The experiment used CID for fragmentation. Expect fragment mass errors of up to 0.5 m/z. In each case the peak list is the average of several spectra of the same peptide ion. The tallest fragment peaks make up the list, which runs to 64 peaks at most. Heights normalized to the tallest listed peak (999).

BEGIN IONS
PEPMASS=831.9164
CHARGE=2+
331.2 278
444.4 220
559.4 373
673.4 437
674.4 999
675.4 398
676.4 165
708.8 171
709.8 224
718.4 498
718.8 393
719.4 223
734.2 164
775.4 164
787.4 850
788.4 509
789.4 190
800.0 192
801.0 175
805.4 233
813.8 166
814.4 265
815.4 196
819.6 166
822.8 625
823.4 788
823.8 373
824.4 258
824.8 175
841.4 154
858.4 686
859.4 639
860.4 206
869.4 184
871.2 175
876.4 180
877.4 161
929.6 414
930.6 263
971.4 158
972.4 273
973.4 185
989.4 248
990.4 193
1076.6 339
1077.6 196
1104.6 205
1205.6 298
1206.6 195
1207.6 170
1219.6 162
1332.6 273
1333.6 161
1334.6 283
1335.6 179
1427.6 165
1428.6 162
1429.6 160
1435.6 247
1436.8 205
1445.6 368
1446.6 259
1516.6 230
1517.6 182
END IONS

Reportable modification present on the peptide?
Yes - oxidation on M6.

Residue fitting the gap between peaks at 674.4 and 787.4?
A residue mass of 113.1, that of leucine or isoleucine (L/I), matches the observed gap of 113.0.

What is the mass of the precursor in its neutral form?
That works out to 1661.818 Da: (m/z − 1.00728) × 2.

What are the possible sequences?
NLTEEM[+15.9949]AALDDIIAK (confidence 0.99)

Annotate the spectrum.
y(3) = 331.2; y(4) = 444.4; y(5) = 559.4; y(6) = 674.4; y(7) = 787.4; y(8) = 858.4; y(9) = 929.6; y(10) = 1076.6; y(11) = 1205.6; y(12) = 1334.6; y(13) = 1435.6; y(13)²⁺ = 718.4; b(6) = 734.2; b(7) = 805.4; b(8) = 876.4; b(9) = 989.4; b(10) = 1104.6; b(11) = 1219.6; b(12) = 1332.6; b(13) = 1445.6; b(14) = 1516.6; b(9)-H2O = 971.4; b(9)-NH3 = 972.4; b(13)-H2O = 1427.6; precursor-H2O²⁺ = 822.8; y(6) M+1 = 675.4; y(7) M+1 = 788.4; y(9) M+1 = 930.6; b(9)-NH3 M+1 = 973.4; b(9) M+1 = 990.4; y(10) M+1 = 1077.6; y(11) M+1 = 1206.6; b(12) M+1 = 1333.6; y(12) M+1 = 1335.6; b(13) M+1 = 1446.6; b(14) M+1 = 1517.6

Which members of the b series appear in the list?
b6, b7, b8, b9, b10, b11, b12, b13 and b14.

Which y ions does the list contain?
y3, y4, y5, y6, y7, y8, y9, y10, y11, y12 and y13.

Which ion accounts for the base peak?
Identity of m/z 674.4: y(6) - the last 6 residues (DDIIAK), charge 1+.